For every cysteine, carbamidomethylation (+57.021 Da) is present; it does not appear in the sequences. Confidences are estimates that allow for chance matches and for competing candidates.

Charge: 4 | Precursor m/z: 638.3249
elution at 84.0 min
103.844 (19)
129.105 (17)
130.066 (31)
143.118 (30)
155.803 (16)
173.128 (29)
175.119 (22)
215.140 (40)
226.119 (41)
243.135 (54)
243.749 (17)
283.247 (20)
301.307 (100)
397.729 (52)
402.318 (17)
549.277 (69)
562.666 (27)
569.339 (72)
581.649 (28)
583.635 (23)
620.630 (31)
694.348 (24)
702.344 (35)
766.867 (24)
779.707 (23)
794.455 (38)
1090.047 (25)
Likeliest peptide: none found

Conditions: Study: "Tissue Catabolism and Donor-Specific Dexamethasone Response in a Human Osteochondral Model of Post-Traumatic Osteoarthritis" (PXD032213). Source organism: Homo sapiens. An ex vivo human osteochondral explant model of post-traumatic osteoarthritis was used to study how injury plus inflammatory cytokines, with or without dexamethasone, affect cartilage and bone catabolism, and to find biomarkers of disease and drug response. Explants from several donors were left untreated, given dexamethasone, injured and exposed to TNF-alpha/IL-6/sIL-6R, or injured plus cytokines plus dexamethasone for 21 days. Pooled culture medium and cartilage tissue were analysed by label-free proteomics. Conditions of this sample: material: articular cartilage; clinical group: normal (Collins grade 0-1); treatment: no treatment; time: 21 days culture; medium: low-glucose phenol red-free DMEM. The proteins had been digested by trypsin. Fragmentation by HCD; spectra measured on Q Exactive HF-X.